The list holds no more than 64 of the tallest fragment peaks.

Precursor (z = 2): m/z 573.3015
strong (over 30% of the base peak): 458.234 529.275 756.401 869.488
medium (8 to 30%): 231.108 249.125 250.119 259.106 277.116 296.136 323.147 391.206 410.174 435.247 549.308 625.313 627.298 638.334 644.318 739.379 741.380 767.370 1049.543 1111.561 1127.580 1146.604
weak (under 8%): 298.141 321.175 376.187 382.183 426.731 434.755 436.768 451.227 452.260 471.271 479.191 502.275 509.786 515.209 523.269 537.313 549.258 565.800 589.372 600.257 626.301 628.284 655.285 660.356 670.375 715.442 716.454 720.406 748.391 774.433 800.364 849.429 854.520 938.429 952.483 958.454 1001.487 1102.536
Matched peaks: 249.125 = a2+; 259.106 = b2-H2O+; 277.116 = b2+; 296.136 = int AHS; 321.175 = y3+; 323.147 = int NAH; 426.731 = y8-NH3++; 435.247 = y8++; 458.234 = y4+; 529.275 = y5+; 625.313 = y6-H2O+; 626.301 = y6-NH3+; 739.379 = y7-NH3+; 756.401 = y7+; 869.488 = y8+
Potential peptides:
1. EFLLNAHSSK, 0.99
PTMs: none
Theoretical neutral mass: 1144.5877 Da
Precursor mass error: +0.7 ppm
Bond coverage: 5 of 9
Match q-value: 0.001
From protein: Collagen alpha-3(VI) chain (COL6A3, P12111)
Protein's organism: Homo sapiens

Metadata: The sample was taken from Homo sapiens. The enzyme used for digestion was trypsin. The instrument was timsTOF Pro. The software merged each recognised isotope cluster into one peak at charge 1.